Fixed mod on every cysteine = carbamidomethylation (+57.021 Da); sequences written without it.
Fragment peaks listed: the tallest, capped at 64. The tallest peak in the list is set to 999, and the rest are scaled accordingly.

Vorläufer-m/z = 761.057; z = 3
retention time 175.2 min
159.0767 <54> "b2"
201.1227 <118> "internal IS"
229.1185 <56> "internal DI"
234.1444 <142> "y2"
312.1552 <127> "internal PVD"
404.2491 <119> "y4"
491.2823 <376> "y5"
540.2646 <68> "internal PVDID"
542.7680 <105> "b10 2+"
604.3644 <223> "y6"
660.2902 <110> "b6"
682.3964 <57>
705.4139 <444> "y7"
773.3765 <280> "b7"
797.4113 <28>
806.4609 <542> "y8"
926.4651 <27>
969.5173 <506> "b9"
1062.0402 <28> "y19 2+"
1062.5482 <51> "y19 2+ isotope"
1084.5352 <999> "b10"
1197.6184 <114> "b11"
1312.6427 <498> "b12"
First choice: ASEDTRLPVDIDYTTISGLSK (firm, 99%)
Mods: none | Matched intensity: 98% | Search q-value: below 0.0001 | Organism: Pseudomonas putida | Precursor neutral mass: 2280.149 Da | Order not fixed by the main ion series: A1-S2, E3-R6, P8-V9, G18-L19, S20-K21

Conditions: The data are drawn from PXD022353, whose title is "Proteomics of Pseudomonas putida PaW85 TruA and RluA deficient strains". Source species: Pseudomonas putida KT2440. Sample details: strain: PaW85 (KT2440 isogenic); material: whole cells; genotype: truA deletion; medium: M9 glucose + casamino acids; time: mid-log phase. Proteolysis: trypsin. Data were collected on LTQ Orbitrap XL.